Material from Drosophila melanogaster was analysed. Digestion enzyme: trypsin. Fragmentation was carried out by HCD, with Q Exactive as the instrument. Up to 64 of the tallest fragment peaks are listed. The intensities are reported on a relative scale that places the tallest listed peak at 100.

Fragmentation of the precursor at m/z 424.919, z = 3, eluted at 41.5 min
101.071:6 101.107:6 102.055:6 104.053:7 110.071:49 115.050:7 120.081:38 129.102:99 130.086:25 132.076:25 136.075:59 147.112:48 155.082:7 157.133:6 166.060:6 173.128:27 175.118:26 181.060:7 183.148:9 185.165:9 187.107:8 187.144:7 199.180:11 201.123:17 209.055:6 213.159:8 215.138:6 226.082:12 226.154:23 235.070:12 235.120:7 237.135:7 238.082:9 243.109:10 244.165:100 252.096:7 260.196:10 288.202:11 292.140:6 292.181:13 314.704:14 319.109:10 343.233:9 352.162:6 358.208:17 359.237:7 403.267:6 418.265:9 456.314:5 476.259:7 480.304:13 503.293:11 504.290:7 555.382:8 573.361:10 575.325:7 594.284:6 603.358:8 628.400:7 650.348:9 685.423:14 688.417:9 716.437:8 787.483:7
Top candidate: NQAGPHIVIVPK - very strong
Mods: none | Chemical formula: C58H97N17O15 | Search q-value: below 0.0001 | Protein: Chromatin-remodeling complex ATPase chain Iswi (Iswi, Q24368) | Organism: Drosophila melanogaster | Neutral mass: 1271.735 Da | Order taken from the database: N1-Q2, G4-P5, H6-I7
Assignments:
- 244.17: y2
- 129.10: y1-H2O
- 110.07: immonium H
- 147.11: y1
- 130.09: y1-NH3
- 226.15: y2-H2O
- 480.30: y9++
- 226.08: b2-NH3
- 243.11: b2
- 343.23: y3
- 555.38: y5
- 101.11: immonium K
- 101.07: immonium Q
- 292.14: internal GPH
- 403.27: y7++
- 456.31: y4